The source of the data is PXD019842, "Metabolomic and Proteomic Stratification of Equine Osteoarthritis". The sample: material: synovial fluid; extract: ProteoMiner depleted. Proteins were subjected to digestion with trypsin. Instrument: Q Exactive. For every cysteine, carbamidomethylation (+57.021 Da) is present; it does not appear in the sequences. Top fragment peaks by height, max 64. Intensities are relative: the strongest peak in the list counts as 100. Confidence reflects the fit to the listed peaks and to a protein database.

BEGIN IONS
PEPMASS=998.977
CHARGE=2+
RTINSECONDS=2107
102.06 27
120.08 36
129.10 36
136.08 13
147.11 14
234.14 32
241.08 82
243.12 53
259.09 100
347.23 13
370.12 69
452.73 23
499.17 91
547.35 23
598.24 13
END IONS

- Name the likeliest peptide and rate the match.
  [Gln->pyro-Glu]-QEEEVLEQGDFYSLLSK
Estimated confidence: very strong
Alternatives: none

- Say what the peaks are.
  259.09 (internal-EE) | 499.17 (b4) | 241.08 (b2) | 370.12 (b3) | 129.10 (y1-H2O) | 120.08 (F immonium) | 234.14 (y2) | 102.06 (E immonium) | 547.35 (y5) | 147.11 (y1) | 136.08 (Y immonium) | 347.23 (y3) | 598.24 (b5)

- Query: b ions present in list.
  b2, b3, b4 and b5.

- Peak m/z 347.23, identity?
  m/z 347.23: y3, the last 3 residues (LSK), charge 1+.

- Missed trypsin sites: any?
  None were missed.

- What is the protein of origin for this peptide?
  Precursor peptide (Q28390), residues 378 to 394 (other genes whose proteins hold it: 1).